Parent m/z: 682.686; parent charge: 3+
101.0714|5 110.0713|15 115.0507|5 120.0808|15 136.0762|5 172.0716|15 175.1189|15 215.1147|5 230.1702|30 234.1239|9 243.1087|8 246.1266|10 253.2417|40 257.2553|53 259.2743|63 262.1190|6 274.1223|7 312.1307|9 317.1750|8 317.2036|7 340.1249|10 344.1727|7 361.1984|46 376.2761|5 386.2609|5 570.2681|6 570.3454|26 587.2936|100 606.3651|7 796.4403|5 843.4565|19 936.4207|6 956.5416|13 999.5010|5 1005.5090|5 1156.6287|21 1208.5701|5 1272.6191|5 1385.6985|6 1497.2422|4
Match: GGGANFLC[+57.0215]LPK[+229.1629]DPEWR - probable
Modified residues: carbamidomethylation on C8 and a TMT 6/10/11-plex tag on K11 | Calculated monoisotopic mass: 2045.0356 Da | Matched intensity: 49% | Bonds covered: 7 of 15 | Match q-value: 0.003 | Precursor neutral mass: 2045.036 Da | Order not fixed by the main ion series: N5-L9, P10-D12, P13-E14
Annotation: y4 587.2936; y2 361.1984; whole tag 230.1702; internal PK[+229.1629]D 570.3454; y7 1156.6287; imm. F 120.0808; b3 172.0716; y1 175.1189; b5-NH3 340.1249; b4 243.1087; y2-NH3 344.1727; y4-NH3 570.2681; internal PK[+229.1629]DPE 796.4403; a4 215.1147; b2 115.0507

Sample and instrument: The sample material stems from Mytilus galloprovincialis. The sample: run type: fraction series; material: gills; mixed conditions: control, solvent control (acetone) and TDCPP 10 µg/L at 7 and 28 days; extract: high pH reversed-phase peptide fraction; fraction: fraction 5. enzyme=trypsin. The instrument in this experiment was LTQ Orbitrap Elite.